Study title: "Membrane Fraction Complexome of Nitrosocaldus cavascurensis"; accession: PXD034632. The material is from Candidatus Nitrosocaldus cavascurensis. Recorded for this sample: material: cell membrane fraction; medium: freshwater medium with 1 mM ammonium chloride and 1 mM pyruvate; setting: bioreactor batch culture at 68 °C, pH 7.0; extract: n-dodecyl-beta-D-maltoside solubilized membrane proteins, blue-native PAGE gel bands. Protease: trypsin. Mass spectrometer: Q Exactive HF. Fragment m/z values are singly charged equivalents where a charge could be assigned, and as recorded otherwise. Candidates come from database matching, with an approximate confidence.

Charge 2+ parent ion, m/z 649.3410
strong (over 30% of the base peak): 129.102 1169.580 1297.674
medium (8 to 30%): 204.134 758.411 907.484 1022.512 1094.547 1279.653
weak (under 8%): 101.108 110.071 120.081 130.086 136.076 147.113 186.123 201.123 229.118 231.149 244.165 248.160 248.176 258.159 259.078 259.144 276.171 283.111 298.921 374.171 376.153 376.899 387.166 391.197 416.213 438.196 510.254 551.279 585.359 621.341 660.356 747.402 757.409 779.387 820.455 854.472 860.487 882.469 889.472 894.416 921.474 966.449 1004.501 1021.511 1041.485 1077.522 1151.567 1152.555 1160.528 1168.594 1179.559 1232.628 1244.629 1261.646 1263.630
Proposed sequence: not identified
Neutral mass: 1296.667 Da